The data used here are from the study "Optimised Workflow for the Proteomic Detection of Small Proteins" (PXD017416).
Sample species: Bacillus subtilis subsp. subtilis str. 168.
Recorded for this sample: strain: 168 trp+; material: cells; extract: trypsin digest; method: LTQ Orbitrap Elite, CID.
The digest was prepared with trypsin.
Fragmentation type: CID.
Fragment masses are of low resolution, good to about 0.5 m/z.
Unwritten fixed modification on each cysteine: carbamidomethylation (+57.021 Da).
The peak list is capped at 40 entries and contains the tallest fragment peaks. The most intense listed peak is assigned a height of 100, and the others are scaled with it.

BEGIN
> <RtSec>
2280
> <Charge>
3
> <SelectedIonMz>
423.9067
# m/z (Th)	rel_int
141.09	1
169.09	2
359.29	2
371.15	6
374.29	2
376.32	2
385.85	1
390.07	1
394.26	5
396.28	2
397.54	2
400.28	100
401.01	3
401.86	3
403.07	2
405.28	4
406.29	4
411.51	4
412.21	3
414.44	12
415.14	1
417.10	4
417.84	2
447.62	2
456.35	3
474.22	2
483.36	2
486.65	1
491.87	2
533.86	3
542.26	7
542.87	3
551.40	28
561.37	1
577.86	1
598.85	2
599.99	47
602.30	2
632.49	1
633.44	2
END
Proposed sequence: APEKIEQDVIK
Confidence: very high, 98%
Elemental formula: C56H96N14O19
Calculated mass: 1268.6976 Da
Mass error: +0.5 ppm
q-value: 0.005
Protein: Iron(3+)-hydroxamate-binding protein YxeB (yxeB, P54941)
Organism: Bacillus subtilis
Observed mass: 1268.698 Da
Order not fixed by the main ion series: E3-D8, V9-K11
Assignments: 359.29 [y3+], 400.28 [y10+++], 551.40 [y9++], 599.99 [y10++]